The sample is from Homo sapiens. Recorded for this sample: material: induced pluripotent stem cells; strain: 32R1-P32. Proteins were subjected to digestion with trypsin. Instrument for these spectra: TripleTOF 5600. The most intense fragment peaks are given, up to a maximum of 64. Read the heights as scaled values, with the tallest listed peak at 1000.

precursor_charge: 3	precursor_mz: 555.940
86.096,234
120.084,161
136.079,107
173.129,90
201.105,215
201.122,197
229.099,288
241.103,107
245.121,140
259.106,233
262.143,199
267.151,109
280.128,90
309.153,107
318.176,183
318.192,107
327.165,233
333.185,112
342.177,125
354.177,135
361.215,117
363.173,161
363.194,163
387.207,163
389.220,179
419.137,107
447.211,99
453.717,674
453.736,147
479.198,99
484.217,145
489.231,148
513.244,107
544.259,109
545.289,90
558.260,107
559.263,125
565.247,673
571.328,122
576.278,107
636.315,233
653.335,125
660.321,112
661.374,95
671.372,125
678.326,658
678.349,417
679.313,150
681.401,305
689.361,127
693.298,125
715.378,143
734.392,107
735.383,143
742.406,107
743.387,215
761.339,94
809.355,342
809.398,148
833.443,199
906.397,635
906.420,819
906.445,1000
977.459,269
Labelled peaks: {"86.096": "imm L/I", "259.106": "b3", "262.143": "y2", "354.177": "b4-H2O", "363.194": "y3", "389.220": "int. FGLA", "453.717": "y8^2+", "489.231": "y9^2+", "558.260": "b6-H2O", "565.247": "y5", "576.278": "b6", "660.321": "y6-H2O", "678.326": "y6", "689.361": "b7", "906.420": "y8", "977.459": "y9"}
Peptide: GNSIFGLAPMLSDTDK 99%
Modified residues: none
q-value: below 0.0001
Protein's organism: Homo sapiens